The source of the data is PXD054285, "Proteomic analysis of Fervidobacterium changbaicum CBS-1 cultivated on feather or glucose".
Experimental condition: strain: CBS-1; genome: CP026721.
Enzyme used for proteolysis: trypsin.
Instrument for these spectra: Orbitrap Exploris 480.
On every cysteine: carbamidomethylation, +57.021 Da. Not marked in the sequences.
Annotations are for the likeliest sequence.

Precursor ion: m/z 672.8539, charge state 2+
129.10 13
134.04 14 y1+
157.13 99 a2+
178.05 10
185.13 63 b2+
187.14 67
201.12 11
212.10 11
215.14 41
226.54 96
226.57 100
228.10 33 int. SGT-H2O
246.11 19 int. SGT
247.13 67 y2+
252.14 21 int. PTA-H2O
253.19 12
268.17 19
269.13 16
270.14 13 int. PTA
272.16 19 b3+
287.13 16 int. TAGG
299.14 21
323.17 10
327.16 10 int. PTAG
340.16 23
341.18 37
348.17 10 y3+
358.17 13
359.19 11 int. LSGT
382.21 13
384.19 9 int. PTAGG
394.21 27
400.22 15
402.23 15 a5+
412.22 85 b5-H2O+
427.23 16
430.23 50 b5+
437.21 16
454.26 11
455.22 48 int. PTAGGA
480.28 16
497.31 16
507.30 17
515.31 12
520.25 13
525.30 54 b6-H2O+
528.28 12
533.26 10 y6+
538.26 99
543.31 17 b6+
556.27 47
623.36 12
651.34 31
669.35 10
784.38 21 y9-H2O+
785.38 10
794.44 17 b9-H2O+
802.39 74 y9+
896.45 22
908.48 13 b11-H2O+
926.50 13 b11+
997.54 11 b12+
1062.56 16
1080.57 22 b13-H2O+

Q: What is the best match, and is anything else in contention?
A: ALSGTLPTAGGATLD
Confidence in the match: 0.99

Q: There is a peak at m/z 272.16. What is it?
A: m/z 272.16: b3+, the first 3 residues (ALS), charge 1+.

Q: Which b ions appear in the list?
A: b2, b3, b5, b6, b11 and b12.

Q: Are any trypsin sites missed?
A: Zero.

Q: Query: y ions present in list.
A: y1, y2, y3, y6 and y9.